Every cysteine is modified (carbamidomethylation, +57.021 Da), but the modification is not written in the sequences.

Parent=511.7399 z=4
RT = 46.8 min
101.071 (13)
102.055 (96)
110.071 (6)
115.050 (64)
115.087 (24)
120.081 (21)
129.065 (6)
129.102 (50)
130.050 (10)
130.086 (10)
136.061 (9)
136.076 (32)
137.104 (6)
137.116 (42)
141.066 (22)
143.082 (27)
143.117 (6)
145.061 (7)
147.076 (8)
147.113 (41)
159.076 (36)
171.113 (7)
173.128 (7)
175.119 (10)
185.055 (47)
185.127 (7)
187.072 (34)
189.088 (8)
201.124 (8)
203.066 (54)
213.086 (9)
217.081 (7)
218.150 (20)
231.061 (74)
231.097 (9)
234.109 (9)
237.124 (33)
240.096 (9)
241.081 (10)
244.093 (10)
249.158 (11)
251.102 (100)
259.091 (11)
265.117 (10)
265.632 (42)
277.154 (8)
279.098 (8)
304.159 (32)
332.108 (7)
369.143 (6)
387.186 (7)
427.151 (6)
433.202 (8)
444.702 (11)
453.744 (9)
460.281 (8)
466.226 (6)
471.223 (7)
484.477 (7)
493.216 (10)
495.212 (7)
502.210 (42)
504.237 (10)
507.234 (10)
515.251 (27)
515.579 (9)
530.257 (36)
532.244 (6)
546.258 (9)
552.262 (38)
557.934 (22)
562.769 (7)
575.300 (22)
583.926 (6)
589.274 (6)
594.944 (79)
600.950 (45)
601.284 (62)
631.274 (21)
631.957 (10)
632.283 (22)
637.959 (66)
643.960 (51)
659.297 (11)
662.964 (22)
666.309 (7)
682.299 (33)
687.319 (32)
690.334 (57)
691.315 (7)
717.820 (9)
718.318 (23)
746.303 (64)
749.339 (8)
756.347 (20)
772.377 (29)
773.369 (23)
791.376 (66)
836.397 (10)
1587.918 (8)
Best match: GGEEQGLGKREEDEPEER
Certainty: 99%
Elemental formula: C81H130N26O36
Explained intensity: 29%
Bond coverage: 11 of 17
Species: Homo sapiens
Neutral mass: 2042.930 Da
Order not shown by the fragments: G6-L7, G8-D13
Fragment matches:
immonium Q	101.071
immonium E	102.055
b2	115.050
y1	175.119
b3	244.093
y4 2+	265.632
y2	304.159
y3	433.202
parent-H2O 4+	507.234
y13 3+	515.251
y4	530.257
y14 3+	557.934
b11-NH3 2+	562.769
y15 3+	600.950
y15 3+ isotope	601.284
y16 3+	643.960
y5	659.297
y17 3+	662.964
y11 2+	687.319
b14-NH3 2+	749.339
y13 2+	772.377
y14 2+	836.397

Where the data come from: Derived from Homo sapiens. Recorded for this sample: material: prostate tissue (FFPE radical prostatectomy); extract: whole cell protein extract, SAX fractionated; method: Super-SILAC spike-in reference, Q Exactive. Fragmentation | HCD.